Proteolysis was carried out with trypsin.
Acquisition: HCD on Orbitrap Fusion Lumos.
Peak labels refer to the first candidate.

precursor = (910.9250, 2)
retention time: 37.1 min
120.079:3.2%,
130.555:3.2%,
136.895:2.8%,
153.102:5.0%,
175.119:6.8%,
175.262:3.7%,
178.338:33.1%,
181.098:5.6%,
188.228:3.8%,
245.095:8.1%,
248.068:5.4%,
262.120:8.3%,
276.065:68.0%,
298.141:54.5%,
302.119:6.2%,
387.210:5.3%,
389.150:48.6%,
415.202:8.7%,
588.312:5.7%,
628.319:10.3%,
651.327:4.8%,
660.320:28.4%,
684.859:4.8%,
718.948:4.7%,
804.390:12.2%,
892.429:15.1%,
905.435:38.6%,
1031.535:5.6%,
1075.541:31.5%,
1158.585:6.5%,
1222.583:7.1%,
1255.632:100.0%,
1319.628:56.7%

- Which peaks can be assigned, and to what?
  175.12	y1 +R
588.31	y5
804.39	y7 +SE
905.44	y8 +T
1075.54	y10 +GI
1222.58	y11 +M[Oxidation]
1319.63	y12 +P
660.32	y12++
276.07	b2 +DC[Carbamidomethyl]
389.15	b3 +L
1158.59	y11-CH4SO
1255.63	y12-CH4SO
628.32	y12-CH4SO++
248.07	a2
245.10	int(PM[Oxidation])
302.12	int(PM[Oxidation]G)
387.21	int(C[Carbamidomethyl]LL)
415.20	int(LPM[Oxidation]G)

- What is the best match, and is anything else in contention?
    DC[Carbamidomethyl]LLPM[Oxidation]GITSENVAER 99%

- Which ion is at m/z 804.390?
  The identity of the m/z 804.390 peak is y7: the last 7 residues (SENVAER), charge 1+.

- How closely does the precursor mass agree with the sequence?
  Theory gives m/z 910.9295; the error is then -4.9 ppm.

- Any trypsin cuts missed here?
  The peptide contains none.